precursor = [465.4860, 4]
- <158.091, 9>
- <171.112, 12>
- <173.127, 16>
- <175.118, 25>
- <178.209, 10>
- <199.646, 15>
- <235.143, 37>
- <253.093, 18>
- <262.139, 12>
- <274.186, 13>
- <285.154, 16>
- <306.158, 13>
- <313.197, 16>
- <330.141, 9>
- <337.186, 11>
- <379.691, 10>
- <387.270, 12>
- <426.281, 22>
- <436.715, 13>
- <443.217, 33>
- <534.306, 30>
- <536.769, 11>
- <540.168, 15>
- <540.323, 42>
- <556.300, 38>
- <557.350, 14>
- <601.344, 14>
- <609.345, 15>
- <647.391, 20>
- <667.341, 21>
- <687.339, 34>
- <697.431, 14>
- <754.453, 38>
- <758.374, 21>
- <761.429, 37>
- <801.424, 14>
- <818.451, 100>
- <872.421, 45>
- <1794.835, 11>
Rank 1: GRVIGGC(cam)SSINAMIHMR (confidence 0.99)
Molecular formula: C75H131N27O22S3 | Bond coverage: 11 of 16 | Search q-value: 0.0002 | Protein match: Glucose-methanol-choline oxidoreductase:FAD dependentoxidoreductase:GMC oxidoreductase (MSMEI_3295, I7FM11) | Location: 81-97 | Neutral mass: 1857.915 Da | Stretches of unproven order: G1-V3, C7-S8, S9-I10
Explained peaks: 872.421 is y7; 540.323 is b6; 556.300 is y4; 687.339 is y5; 443.217 is y3; 175.118 is y1; 426.281 is b4; 758.374 is y6; 313.197 is b3; 436.715 is y7 2+; 306.158 is y2; 536.769 is y9 2+; 379.691 is y6 2+; 158.091 is y1-NH3

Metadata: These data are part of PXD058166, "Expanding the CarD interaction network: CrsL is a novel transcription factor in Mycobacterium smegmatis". Species sampled: Mycolicibacterium smegmatis. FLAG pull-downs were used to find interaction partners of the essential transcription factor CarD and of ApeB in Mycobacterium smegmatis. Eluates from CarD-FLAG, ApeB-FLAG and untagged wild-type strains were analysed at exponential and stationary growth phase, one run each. The proteins underwent trypsin digestion. Acquired on Orbitrap Fusion Lumos with HCD.